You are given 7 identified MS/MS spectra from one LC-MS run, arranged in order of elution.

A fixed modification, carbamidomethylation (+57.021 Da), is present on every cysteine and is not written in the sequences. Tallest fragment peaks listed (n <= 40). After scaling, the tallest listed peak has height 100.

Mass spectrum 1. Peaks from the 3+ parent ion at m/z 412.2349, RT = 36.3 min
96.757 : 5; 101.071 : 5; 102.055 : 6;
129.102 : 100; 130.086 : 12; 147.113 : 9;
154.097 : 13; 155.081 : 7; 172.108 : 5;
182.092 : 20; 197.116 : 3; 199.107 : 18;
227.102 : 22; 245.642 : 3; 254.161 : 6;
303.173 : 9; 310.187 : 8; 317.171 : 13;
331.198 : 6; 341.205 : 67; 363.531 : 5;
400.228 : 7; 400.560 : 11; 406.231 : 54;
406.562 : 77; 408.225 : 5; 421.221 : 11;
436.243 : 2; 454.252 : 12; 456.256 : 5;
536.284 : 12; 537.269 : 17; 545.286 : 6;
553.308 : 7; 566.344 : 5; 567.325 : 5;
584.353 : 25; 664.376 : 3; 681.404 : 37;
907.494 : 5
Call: QAKPEPPRPSK 0.99
Mods: none
Theoretical neutral mass: 1233.6830 Da
Explained intensity: 87%
Stretches of unproven order: Q1-K3, P4-E5, P7-R8, P9-S10
Annotation:
96.757 : 5 <unknown>; 101.071 : 5 <a1>; 102.055 : 6 <immonium E>;
129.102 : 100 <y1-H2O>; 130.086 : 12 <y1-NH3>; 147.113 : 9 <y1>;
154.097 : 13 <unknown>; 155.081 : 7 <unknown>; 172.108 : 5 <a2>;
182.092 : 20 <b2-H2O>; 197.116 : 3 <unknown>; 199.107 : 18 <internal-PE-CO>;
227.102 : 22 <internal-PE>; 245.642 : 3 <unknown>; 254.161 : 6 <internal-PR>;
303.173 : 9 <y8^3+>; 310.187 : 8 <b3-H2O>; 317.171 : 13 <b6-H2O^2+>;
331.198 : 6 <y3>; 341.205 : 67 <y6^2+>; 363.531 : 5 <unknown>;
400.228 : 7 <unknown>; 400.560 : 11 <unknown>; 406.231 : 54 <parent-H2O^3+>;
406.562 : 77 <parent-NH3^3+>; 408.225 : 5 <b4-NH3>; 421.221 : 11 <unknown>;
436.243 : 2 <unknown>; 454.252 : 12 <y8^2+>; 456.256 : 5 <unknown>;
536.284 : 12 <b5-H2O>; 537.269 : 17 <b5-NH3>; 545.286 : 6 <unknown>;
553.308 : 7 <unknown>; 566.344 : 5 <y5-H2O>; 567.325 : 5 <y5-NH3>;
584.353 : 25 <y5>; 664.376 : 3 <y6-NH3>; 681.404 : 37 <y6>;
907.494 : 5 <y8>

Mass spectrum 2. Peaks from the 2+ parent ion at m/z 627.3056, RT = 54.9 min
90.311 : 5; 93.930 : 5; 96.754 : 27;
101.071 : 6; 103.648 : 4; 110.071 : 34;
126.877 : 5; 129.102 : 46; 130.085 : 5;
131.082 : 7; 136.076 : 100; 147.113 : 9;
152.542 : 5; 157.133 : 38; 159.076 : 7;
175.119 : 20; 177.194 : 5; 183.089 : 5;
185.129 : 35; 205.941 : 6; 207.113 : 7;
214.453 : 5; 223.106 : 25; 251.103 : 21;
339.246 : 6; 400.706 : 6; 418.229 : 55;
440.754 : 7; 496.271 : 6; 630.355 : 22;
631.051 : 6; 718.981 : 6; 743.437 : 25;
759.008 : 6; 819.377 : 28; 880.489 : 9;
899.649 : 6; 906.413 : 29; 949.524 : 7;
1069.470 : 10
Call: LAYSGDTQPSSK 0.90
Mods: none
Theoretical neutral mass: 1252.5935 Da
Explained intensity: 61%
Stretches of unproven order: L1-A2, G5-Q8, P9-S11
Annotation:
90.311 : 5 <unknown>; 93.930 : 5 <unknown>; 96.754 : 27 <unknown>;
101.071 : 6 <immonium Q>; 103.648 : 4 <unknown>; 110.071 : 34 <unknown>;
126.877 : 5 <unknown>; 129.102 : 46 <y1-H2O>; 130.085 : 5 <y1-NH3>;
131.082 : 7 <unknown>; 136.076 : 100 <immonium Y>; 147.113 : 9 <y1>;
152.542 : 5 <unknown>; 157.133 : 38 <a2>; 159.076 : 7 <unknown>;
175.119 : 20 <unknown>; 177.194 : 5 <unknown>; 183.089 : 5 <unknown>;
185.129 : 35 <b2>; 205.941 : 6 <unknown>; 207.113 : 7 <unknown>;
214.453 : 5 <unknown>; 223.106 : 25 <internal-YS-CO>; 251.103 : 21 <internal-YS>;
339.246 : 6 <unknown>; 400.706 : 6 <unknown>; 418.229 : 55 <y4>;
440.754 : 7 <unknown>; 496.271 : 6 <unknown>; 630.355 : 22 <unknown>;
631.051 : 6 <unknown>; 718.981 : 6 <unknown>; 743.437 : 25 <unknown>;
759.008 : 6 <unknown>; 819.377 : 28 <y8>; 880.489 : 9 <unknown>;
899.649 : 6 <unknown>; 906.413 : 29 <y9>; 949.524 : 7 <unknown>;
1069.470 : 10 <y10>

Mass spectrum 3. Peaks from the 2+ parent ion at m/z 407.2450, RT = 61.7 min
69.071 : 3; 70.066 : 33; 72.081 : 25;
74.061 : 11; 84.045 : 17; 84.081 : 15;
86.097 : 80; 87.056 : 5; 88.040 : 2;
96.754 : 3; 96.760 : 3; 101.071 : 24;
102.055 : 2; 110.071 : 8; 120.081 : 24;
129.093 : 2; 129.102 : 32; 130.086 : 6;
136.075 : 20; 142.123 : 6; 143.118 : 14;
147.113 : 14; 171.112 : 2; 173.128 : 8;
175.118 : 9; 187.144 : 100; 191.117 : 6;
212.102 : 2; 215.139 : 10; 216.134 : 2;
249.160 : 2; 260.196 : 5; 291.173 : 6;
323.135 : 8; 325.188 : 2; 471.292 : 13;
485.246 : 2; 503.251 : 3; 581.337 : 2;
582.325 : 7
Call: TIQPNLK 0.95
Mods: none
Theoretical neutral mass: 812.4756 Da
Explained intensity: 70%
Stretches of unproven order: T1-I2, P4-N5
Annotation:
69.071 : 3 <unknown>; 70.066 : 33 <immonium P>; 72.081 : 25 <unknown>;
74.061 : 11 <a1>; 84.045 : 17 <immonium Q-NH3>; 84.081 : 15 <immonium K-NH3>;
86.097 : 80 <immonium L/I>; 87.056 : 5 <immonium N>; 88.040 : 2 <unknown>;
96.754 : 3 <unknown>; 96.760 : 3 <unknown>; 101.071 : 24 <immonium Q>;
102.055 : 2 <unknown>; 110.071 : 8 <unknown>; 120.081 : 24 <unknown>;
129.093 : 2 <unknown>; 129.102 : 32 <y1-H2O>; 130.086 : 6 <y1-NH3>;
136.075 : 20 <unknown>; 142.123 : 6 <unknown>; 143.118 : 14 <unknown>;
147.113 : 14 <y1>; 171.112 : 2 <unknown>; 173.128 : 8 <unknown>;
175.118 : 9 <unknown>; 187.144 : 100 <a2>; 191.117 : 6 <unknown>;
212.102 : 2 <internal-PN>; 215.139 : 10 <b2>; 216.134 : 2 <unknown>;
249.160 : 2 <unknown>; 260.196 : 5 <y2>; 291.173 : 6 <unknown>;
323.135 : 8 <unknown>; 325.188 : 2 <b3-H2O>; 471.292 : 13 <y4>;
485.246 : 2 <unknown>; 503.251 : 3 <unknown>; 581.337 : 2 <unknown>;
582.325 : 7 <y5-NH3>

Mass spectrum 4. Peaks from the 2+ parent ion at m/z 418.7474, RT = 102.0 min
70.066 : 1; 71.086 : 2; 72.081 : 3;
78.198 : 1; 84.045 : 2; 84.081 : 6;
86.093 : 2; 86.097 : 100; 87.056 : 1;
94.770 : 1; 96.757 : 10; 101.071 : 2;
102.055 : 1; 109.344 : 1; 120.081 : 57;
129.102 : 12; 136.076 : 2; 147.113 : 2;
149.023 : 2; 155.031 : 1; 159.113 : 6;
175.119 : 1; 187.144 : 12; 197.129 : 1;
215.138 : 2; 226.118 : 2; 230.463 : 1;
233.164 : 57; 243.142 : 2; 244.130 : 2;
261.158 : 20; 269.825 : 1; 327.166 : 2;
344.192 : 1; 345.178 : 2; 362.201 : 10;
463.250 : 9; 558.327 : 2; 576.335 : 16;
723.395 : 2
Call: LFLTTNK 0.95
Mods: none
Theoretical neutral mass: 835.4804 Da
Explained intensity: 87%
Stretches of unproven order: none
Annotation:
70.066 : 1 <unknown>; 71.086 : 2 <unknown>; 72.081 : 3 <unknown>;
78.198 : 1 <unknown>; 84.045 : 2 <unknown>; 84.081 : 6 <immonium K-NH3>;
86.093 : 2 <unknown>; 86.097 : 100 <immonium L/I>; 87.056 : 1 <immonium N>;
94.770 : 1 <unknown>; 96.757 : 10 <unknown>; 101.071 : 2 <unknown>;
102.055 : 1 <unknown>; 109.344 : 1 <unknown>; 120.081 : 57 <immonium F>;
129.102 : 12 <y1-H2O>; 136.076 : 2 <unknown>; 147.113 : 2 <y1>;
149.023 : 2 <unknown>; 155.031 : 1 <unknown>; 159.113 : 6 <unknown>;
175.119 : 1 <unknown>; 187.144 : 12 <internal-LT-CO>; 197.129 : 1 <internal-LT-H2O>;
215.138 : 2 <internal-LT>; 226.118 : 2 <unknown>; 230.463 : 1 <unknown>;
233.164 : 57 <a2>; 243.142 : 2 <y2-H2O>; 244.130 : 2 <y2-NH3>;
261.158 : 20 <b2>; 269.825 : 1 <unknown>; 327.166 : 2 <unknown>;
344.192 : 1 <y3-H2O>; 345.178 : 2 <y3-NH3>; 362.201 : 10 <y3>;
463.250 : 9 <y4>; 558.327 : 2 <b5-H2O>; 576.335 : 16 <b5>;
723.395 : 2 <y6>

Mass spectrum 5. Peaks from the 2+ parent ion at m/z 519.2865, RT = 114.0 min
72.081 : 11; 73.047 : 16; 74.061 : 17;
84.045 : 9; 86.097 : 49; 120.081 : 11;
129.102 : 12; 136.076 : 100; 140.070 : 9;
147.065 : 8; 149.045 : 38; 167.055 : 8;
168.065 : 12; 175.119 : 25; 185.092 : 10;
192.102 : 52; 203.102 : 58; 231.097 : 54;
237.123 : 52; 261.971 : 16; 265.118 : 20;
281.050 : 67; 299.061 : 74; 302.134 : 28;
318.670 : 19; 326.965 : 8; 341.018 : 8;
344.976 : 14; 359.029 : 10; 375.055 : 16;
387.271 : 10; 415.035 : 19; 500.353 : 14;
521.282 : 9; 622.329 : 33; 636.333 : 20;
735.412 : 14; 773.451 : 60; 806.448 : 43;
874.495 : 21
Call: YTGSEILVR 0.99
Mods: none
Theoretical neutral mass: 1036.5553 Da
Explained intensity: 36%
Stretches of unproven order: G3-E5, L7-V8
Annotation:
72.081 : 11 <immonium V>; 73.047 : 16 <unknown>; 74.061 : 17 <immonium T>;
84.045 : 9 <immonium E-H2O>; 86.097 : 49 <immonium L/I>; 120.081 : 11 <unknown>;
129.102 : 12 <unknown>; 136.076 : 100 <immonium Y>; 140.070 : 9 <unknown>;
147.065 : 8 <unknown>; 149.045 : 38 <unknown>; 167.055 : 8 <unknown>;
168.065 : 12 <unknown>; 175.119 : 25 <y1>; 185.092 : 10 <unknown>;
192.102 : 52 <unknown>; 203.102 : 58 <unknown>; 231.097 : 54 <unknown>;
237.123 : 52 <a2>; 261.971 : 16 <unknown>; 265.118 : 20 <b2>;
281.050 : 67 <unknown>; 299.061 : 74 <unknown>; 302.134 : 28 <unknown>;
318.670 : 19 <unknown>; 326.965 : 8 <unknown>; 341.018 : 8 <unknown>;
344.976 : 14 <unknown>; 359.029 : 10 <unknown>; 375.055 : 16 <unknown>;
387.271 : 10 <y3>; 415.035 : 19 <unknown>; 500.353 : 14 <y4>;
521.282 : 9 <unknown>; 622.329 : 33 <unknown>; 636.333 : 20 <unknown>;
735.412 : 14 <unknown>; 773.451 : 60 <y7>; 806.448 : 43 <unknown>;
874.495 : 21 <y8>
Probable second peptide in the scan: TEALTQAFR, charge 2, m/z 518.77; its peaks: b2 = 231.097; b3 = 302.134; y4 = 521.282; y5 = 622.329; y6 = 735.412; y7 = 806.448

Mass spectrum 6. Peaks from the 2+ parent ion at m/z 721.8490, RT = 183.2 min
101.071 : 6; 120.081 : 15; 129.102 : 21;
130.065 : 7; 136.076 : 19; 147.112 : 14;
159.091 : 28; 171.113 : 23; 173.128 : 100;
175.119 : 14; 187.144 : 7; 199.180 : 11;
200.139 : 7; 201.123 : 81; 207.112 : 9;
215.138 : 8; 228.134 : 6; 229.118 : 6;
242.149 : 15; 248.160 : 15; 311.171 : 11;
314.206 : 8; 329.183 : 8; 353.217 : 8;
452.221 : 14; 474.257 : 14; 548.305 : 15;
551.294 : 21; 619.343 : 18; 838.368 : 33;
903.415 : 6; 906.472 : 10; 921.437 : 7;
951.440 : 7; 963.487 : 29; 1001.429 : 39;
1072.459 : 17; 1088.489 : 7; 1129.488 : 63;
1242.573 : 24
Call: SILGAYDGDVYNR 0.99
Mods: none
Theoretical neutral mass: 1441.6838 Da
Explained intensity: 62%
Stretches of unproven order: S1-I2, D7-D9, Y11-N12
Annotation:
101.071 : 6 <unknown>; 120.081 : 15 <unknown>; 129.102 : 21 <unknown>;
130.065 : 7 <unknown>; 136.076 : 19 <immonium Y>; 147.112 : 14 <unknown>;
159.091 : 28 <unknown>; 171.113 : 23 <internal-LG>; 173.128 : 100 <a2>;
175.119 : 14 <y1>; 187.144 : 7 <unknown>; 199.180 : 11 <unknown>;
200.139 : 7 <unknown>; 201.123 : 81 <b2>; 207.112 : 9 <unknown>;
215.138 : 8 <unknown>; 228.134 : 6 <unknown>; 229.118 : 6 <unknown>;
242.149 : 15 <internal-LGA>; 248.160 : 15 <unknown>; 311.171 : 11 <unknown>;
314.206 : 8 <b3>; 329.183 : 8 <unknown>; 353.217 : 8 <b4-H2O>;
452.221 : 14 <y3>; 474.257 : 14 <unknown>; 548.305 : 15 <unknown>;
551.294 : 21 <y4>; 619.343 : 18 <unknown>; 838.368 : 33 <y7>;
903.415 : 6 <unknown>; 906.472 : 10 <unknown>; 921.437 : 7 <unknown>;
951.440 : 7 <unknown>; 963.487 : 29 <unknown>; 1001.429 : 39 <y8>;
1072.459 : 17 <y9>; 1088.489 : 7 <unknown>; 1129.488 : 63 <y10>;
1242.573 : 24 <y11>
Probable second peptide in the scan: VSDKIECAANLGWTAGTAATK, charge 3, m/z 722.03; its peaks: y1 = 147.112; y2 = 248.160; y6 = 548.305; y7 = 619.343; y9 = 906.472; y10 = 963.487

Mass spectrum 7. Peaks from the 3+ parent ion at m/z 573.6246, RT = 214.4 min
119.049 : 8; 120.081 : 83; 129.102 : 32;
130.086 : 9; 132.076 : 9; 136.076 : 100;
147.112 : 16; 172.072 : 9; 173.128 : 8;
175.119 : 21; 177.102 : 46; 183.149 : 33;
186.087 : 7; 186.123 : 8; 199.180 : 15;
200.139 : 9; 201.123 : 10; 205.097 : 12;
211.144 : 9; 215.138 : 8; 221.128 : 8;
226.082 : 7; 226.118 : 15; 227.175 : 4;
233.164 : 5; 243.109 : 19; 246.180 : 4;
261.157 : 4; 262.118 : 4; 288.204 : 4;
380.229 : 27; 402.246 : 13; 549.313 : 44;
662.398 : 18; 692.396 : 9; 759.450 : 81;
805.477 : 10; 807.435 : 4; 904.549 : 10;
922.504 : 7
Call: NGGPQGQGTYPIFNLR 0.99
Mods: none
Theoretical neutral mass: 1717.8536 Da
Explained intensity: 65%
Stretches of unproven order: N1-G2, G3-Y10
Annotation:
119.049 : 8 <unknown>; 120.081 : 83 <immonium F>; 129.102 : 32 <unknown>;
130.086 : 9 <unknown>; 132.076 : 9 <unknown>; 136.076 : 100 <immonium Y>;
147.112 : 16 <unknown>; 172.072 : 9 <b2>; 173.128 : 8 <unknown>;
175.119 : 21 <y1>; 177.102 : 46 <unknown>; 183.149 : 33 <internal-PI-CO>;
186.087 : 7 <internal-QG>; 186.123 : 8 <unknown>; 199.180 : 15 <unknown>;
200.139 : 9 <unknown>; 201.123 : 10 <unknown>; 205.097 : 12 <unknown>;
211.144 : 9 <internal-PI>; 215.138 : 8 <unknown>; 221.128 : 8 <unknown>;
226.082 : 7 <unknown>; 226.118 : 15 <internal-PQ>; 227.175 : 4 <unknown>;
233.164 : 5 <unknown>; 243.109 : 19 <internal-GQG>; 246.180 : 4 <unknown>;
261.157 : 4 <unknown>; 262.118 : 4 <internal-FN>; 288.204 : 4 <y2>;
380.229 : 27 <y6^2+>; 402.246 : 13 <y3>; 549.313 : 44 <y4>;
662.398 : 18 <y5>; 692.396 : 9 <unknown>; 759.450 : 81 <y6>;
805.477 : 10 <unknown>; 807.435 : 4 <unknown>; 904.549 : 10 <unknown>;
922.504 : 7 <unknown>

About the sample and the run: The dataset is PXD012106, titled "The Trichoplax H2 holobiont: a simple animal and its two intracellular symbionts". organism=Trichoplax sp. H2. FASP digestion of pooled Trichoplax (10 or 30 animals), 0.8-3 ug peptide, nanoLC 75 cm C18 column with 460 min gradient, Q Exactive Plus. Recorded for this sample: material: whole animals. Digested with trypsin. Fragmentation mode: HCD.